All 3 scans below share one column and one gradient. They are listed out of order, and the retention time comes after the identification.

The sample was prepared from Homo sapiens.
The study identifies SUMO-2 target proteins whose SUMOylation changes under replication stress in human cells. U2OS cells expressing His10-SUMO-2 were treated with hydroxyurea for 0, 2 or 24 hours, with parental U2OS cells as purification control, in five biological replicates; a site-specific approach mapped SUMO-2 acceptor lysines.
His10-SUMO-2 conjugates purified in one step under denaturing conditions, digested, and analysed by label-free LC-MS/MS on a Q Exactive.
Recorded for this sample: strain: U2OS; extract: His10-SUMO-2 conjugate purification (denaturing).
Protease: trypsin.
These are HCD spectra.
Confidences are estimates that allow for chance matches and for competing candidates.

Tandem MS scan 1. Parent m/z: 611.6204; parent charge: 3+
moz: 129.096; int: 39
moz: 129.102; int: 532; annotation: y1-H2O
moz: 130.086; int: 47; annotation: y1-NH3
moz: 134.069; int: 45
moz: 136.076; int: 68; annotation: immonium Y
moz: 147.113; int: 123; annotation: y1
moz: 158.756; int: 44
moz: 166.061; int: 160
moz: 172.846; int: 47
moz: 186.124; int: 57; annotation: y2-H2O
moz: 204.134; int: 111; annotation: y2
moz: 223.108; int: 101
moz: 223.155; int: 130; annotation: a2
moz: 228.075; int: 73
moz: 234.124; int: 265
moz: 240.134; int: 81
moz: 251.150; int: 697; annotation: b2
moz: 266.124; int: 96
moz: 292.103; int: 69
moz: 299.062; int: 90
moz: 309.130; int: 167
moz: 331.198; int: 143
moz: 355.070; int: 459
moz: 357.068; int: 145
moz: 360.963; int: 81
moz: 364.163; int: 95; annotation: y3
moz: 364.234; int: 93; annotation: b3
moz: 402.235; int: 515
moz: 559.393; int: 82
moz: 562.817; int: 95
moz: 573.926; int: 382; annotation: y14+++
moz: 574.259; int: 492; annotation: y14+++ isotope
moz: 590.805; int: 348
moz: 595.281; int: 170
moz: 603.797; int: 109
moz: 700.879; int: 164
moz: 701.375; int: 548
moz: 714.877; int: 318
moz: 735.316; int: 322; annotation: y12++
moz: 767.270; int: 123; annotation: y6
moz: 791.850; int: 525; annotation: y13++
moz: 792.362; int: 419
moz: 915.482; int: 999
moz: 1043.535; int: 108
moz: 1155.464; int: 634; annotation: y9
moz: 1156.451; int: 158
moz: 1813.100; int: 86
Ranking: {"IHLGEKPYQC[Carbamidomethyl]NEC[Carbamidomethyl]GK": "99%"}
Recorded at 29.4 min

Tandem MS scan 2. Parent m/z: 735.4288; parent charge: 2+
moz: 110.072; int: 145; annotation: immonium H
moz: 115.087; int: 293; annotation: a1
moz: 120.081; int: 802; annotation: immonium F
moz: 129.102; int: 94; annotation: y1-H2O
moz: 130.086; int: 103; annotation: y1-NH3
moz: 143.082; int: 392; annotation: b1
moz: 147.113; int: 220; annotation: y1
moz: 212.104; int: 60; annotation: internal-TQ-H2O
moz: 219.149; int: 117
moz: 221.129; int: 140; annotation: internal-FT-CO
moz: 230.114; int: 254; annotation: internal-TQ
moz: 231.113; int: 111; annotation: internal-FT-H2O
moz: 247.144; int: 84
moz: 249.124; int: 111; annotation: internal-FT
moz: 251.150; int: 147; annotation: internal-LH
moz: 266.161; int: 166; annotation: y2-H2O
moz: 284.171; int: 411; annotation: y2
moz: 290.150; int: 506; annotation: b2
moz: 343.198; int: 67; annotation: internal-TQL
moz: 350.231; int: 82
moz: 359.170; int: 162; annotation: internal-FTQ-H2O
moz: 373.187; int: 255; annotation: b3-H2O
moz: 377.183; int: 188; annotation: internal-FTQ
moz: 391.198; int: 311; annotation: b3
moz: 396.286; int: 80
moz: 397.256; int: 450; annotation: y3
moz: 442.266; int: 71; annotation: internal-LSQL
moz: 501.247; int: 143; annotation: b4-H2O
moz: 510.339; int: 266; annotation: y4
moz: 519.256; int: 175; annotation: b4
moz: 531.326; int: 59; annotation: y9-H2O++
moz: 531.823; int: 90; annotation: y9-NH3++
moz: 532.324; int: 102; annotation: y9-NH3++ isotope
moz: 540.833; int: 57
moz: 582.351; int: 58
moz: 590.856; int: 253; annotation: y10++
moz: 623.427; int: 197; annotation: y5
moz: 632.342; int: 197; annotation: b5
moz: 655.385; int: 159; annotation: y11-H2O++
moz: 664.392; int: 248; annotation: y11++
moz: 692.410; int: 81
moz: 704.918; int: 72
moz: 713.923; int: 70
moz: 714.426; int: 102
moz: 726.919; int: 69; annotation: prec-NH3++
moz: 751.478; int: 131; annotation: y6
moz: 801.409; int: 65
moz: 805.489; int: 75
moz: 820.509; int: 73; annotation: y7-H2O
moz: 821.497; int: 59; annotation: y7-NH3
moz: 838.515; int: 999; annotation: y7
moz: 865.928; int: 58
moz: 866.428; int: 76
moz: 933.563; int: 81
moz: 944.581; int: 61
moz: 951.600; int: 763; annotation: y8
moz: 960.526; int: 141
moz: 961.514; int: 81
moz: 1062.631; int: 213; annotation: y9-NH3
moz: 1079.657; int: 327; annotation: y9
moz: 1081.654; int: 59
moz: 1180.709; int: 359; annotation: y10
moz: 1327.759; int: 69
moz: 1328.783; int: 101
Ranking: {"[Carbamyl]-VFTQLSQLILHK": "99%"}
Recorded at 101.9 min

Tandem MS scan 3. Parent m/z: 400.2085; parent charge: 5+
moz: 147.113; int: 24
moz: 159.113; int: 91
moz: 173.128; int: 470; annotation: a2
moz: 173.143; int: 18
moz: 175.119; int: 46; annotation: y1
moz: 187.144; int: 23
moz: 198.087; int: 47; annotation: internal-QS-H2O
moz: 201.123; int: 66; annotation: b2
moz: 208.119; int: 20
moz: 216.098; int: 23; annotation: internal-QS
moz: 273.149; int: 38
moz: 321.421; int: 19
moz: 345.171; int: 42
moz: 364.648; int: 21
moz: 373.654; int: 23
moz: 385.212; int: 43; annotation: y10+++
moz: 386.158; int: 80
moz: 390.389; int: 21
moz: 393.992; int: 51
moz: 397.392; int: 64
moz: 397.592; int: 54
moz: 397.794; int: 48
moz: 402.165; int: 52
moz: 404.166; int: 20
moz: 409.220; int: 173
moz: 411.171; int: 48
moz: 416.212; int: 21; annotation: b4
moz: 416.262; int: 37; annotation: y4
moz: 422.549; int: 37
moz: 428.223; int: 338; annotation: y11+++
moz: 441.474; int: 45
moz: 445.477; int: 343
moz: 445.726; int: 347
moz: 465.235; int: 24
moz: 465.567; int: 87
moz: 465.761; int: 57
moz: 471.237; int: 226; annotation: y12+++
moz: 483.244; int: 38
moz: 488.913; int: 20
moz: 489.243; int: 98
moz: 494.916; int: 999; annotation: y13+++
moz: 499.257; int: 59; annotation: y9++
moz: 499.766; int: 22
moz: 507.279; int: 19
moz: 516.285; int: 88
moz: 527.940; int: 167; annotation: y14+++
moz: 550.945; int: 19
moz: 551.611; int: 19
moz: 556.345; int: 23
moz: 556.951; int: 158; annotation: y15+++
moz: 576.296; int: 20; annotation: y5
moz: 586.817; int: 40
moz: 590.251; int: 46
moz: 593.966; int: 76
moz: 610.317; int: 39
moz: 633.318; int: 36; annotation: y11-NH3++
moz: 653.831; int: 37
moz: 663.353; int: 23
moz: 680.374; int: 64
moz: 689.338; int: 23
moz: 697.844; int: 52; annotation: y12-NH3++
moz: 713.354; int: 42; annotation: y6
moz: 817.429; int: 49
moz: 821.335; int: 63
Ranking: {"SLQSVAEERAGRHC[Carbamidomethyl]GALR": "99%"}
Recorded at 34.5 min